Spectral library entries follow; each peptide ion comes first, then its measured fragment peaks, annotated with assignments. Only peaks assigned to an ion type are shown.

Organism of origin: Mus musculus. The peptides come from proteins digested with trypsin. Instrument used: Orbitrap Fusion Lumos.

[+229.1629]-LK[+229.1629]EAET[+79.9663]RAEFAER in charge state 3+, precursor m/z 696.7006
BEGIN PEAKS
175.119,536 = y1
230.170,162 = whole tag
439.727,244 = y7 2+
481.246,590 = y8-H3PO4 2+
522.267,163 = y4
581.286,372 = y10-H3PO4 2+
664.042,10000 = prec-H3PO4 3+
722.347,178 = y6
734.930,123 = b9-H3PO4 2+
829.554,208 = b3
908.500,544 = b12-H3PO4 2+
1029.634,291 = b5
END PEAKS
Match confidence: very strong, 99%

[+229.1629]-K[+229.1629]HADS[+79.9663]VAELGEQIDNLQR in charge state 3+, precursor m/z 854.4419
BEGIN PEAKS
102.055,557 = immonium E
110.071,1105 = immonium H
175.119,2677 = y1
230.170,5285 = whole tag
286.150,512 = y2-NH3
294.217,943 = b1 2+
303.177,985 = y2
362.747,2472 = b2 2+
398.265,1971 = b3 2+
416.261,504 = y3
455.779,10000 = b4 2+
490.290,8414 = b5-H3PO4 2+
513.277,724 = y4-NH3
530.304,7357 = y4
539.824,5318 = b6-H3PO4 2+
575.343,3616 = b7-H3PO4 2+
587.428,1651 = b1
624.331,800 = b7 2+
628.304,573 = y5-NH3
639.864,6407 = b8-H3PO4 2+
645.331,1983 = y5
688.852,1683 = b8 2+
696.405,1716 = b9-H3PO4 2+
696.907,1845 = b9-H3PO4 2+ iso1
724.487,749 = b2
724.917,1773 = b10-H3PO4 2+
758.415,1918 = y6
789.438,1410 = b11-H3PO4 2+
789.939,1505 = b11-H3PO4 2+ iso1
821.783,5846 = prec-H3PO4 3+
848.771,603 = prec-NH3 3+
869.446,474 = y7-NH3
886.473,2184 = y7
967.519,1044 = b14-H3PO4 2+
968.022,1401 = b14-H3PO4 2+ iso1
1015.515,1612 = y8
1055.517,568 = y9-NH3
1072.536,8094 = y9
1078.642,577 = b6-H3PO4
1168.601,603 = y10-NH3
1185.620,4065 = y10
1296.647,545 = y11-H2O
1297.652,632 = y11-H2O iso1
1314.662,1937 = y11
1385.699,2460 = y12
1484.767,1086 = y13
1485.769,1137 = y13 iso1
1553.789,1792 = y14-H3PO4
1554.793,1939 = y14-H3PO4 iso1
1668.809,515 = y15-H3PO4
1669.815,617 = y15-H3PO4 iso1
END PEAKS
Match confidence: very strong, 99%

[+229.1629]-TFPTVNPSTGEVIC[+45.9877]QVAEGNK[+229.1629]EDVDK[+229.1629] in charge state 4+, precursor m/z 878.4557
BEGIN PEAKS
101.071,264 = immonium Q
157.097,368 = internal PS-CO
159.076,314 = internal TG
167.081,312 = internal PS-H2O
185.092,277 = internal PS
187.071,291 = internal GE
212.103,331 = internal NP
214.118,323 = internal VN
230.170,2454 = whole tag
268.129,808 = internal PST-H2O
270.108,348 = internal TGE-H2O
278.062,888 = internal C[+45.9877]Q
286.139,669 = internal PST
288.118,615 = internal TGE
331.218,717 = b1
376.275,3638 = y1
391.146,453 = internal IC[+45.9877]Q
450.291,443 = a2
472.203,1403 = internal PSTGE
478.286,2729 = b2
491.302,943 = y2
571.271,913 = internal PSTGEV
590.370,1537 = y3
596.352,677 = y6 2+
648.391,352 = a4
653.373,440 = y7 2+
658.375,1349 = b4-H2O
676.386,2957 = b4
681.885,2898 = y8 2+
705.397,771 = y4
737.399,287 = y9-H2O 2+
746.406,1545 = y9 2+
747.459,1438 = a5
757.443,513 = b5-H2O
773.404,377 = y10-NH3 2+
775.454,4910 = b5
781.924,4744 = y10 2+
816.431,278 = y5-H2O
831.458,2242 = y11 2+
834.440,690 = y5
861.502,654 = a6
871.485,272 = b6-H2O
872.471,290 = b6-NH3
886.977,939 = y12-NH3 2+
889.497,10000 = b6
895.487,1337 = y12 2+
961.476,527 = y13-NH3 2+
969.986,4993 = y13 2+
1018.017,409 = y14-NH3 2+
1026.527,3237 = y14 2+
1073.580,801 = b8
1076.062,891 = y15 2+
1169.093,912 = y17 2+
1174.627,285 = b9
1219.617,459 = y18 2+
1220.118,900 = y18 2+ iso1
1231.648,278 = b10
1311.663,389 = y20 2+
1360.693,1162 = b11
1362.757,422 = y8
1459.763,561 = b12
1562.842,440 = y10
1572.846,284 = b13
END PEAKS
Match confidence: very strong, 99%